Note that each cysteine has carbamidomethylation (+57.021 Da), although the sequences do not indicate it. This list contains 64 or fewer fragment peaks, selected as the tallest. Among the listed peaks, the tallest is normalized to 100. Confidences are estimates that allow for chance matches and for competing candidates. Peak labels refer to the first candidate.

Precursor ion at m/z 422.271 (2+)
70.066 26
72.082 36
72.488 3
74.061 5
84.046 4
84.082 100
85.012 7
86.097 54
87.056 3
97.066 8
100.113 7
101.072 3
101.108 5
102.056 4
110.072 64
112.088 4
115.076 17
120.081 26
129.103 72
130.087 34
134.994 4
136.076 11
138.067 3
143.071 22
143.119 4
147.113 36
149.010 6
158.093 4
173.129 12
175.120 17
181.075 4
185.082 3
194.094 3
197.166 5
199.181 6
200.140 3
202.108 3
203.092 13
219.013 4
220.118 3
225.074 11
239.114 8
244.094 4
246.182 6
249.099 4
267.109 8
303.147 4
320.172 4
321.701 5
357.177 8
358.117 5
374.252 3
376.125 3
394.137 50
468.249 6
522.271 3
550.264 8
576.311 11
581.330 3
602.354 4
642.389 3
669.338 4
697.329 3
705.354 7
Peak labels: 147.113 -> y1, 246.182 -> y2, 602.354 -> y5, 129.103 -> y1-H2O, 130.087 -> y1-NH3, 468.249 -> b4-NH3, 581.330 -> b5-NH3, 101.108 -> a1, 357.177 -> int. IEN, 72.082 -> immonium V, 84.046 -> immonium E-H2O, 84.082 -> immonium K-NH3, 86.097 -> immonium L/I, 87.056 -> immonium N, 102.056 -> immonium E
Proposed sequence: KIENIVK, more likely than not
Neutral mass: 842.527 Da

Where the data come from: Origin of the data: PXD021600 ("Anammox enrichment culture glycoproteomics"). Species in the dataset: Candidatus Kuenenia stuttgartensis and Candidatus Brocadia sapporoensis. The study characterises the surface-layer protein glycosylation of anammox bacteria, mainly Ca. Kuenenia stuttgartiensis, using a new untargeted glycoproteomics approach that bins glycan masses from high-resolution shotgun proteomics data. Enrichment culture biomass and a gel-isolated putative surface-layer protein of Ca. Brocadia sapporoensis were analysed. Sample conditions: material: enrichment culture biomass. The protease used was trypsin. Run on Q Exactive, fragmented with HCD.